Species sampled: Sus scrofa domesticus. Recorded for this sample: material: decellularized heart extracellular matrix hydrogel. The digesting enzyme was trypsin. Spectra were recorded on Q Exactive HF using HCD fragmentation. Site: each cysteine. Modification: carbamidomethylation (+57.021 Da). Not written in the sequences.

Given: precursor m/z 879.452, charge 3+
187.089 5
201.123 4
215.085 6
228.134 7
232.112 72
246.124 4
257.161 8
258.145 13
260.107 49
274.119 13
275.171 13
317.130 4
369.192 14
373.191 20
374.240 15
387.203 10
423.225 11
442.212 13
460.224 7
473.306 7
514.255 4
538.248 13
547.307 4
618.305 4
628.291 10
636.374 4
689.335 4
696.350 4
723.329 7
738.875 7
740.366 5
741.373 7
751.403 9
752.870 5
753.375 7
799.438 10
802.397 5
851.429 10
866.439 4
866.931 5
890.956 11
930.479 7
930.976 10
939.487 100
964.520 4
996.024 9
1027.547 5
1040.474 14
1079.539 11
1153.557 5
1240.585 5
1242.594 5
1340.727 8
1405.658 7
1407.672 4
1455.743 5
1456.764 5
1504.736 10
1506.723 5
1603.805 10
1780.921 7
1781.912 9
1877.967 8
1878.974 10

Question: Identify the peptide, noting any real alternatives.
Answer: CVLSWLPPLDDGGAKIDYYVVQK
Certainty: high, 99%
Not ruled out: nothing close

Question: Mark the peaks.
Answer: y2 = 275.171, y3 = 374.240, y4 = 473.306, y5 = 636.374, y6 = 799.438, y8 = 1027.547, y12 = 1340.727, y13 = 1455.743, y16 = 1780.921, y16 2+ = 890.956, y17 = 1877.967, y17 2+ = 939.487, y18 2+ = 996.024, b2 = 260.107, b3 = 373.191, b4 = 460.224, y2-H2O = 257.161, y2-NH3 = 258.145, y17-H2O 2+ = 930.479, y17-NH3 2+ = 930.976, b4-H2O = 442.212, b5-H2O = 628.291, b6-H2O = 741.373, a2 = 232.112, int(LS) = 201.123, int(VQ) = 228.134, int(SW-CO) = 246.124, int(SW) = 274.119, int(LSW-H2O) = 369.192, int(LSW) = 387.203, int(PPLD) = 423.225, int(PPLDD) = 538.248, y16 iso1 = 1781.912, y17 iso1 = 1878.974

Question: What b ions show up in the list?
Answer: b2, b3 and b4.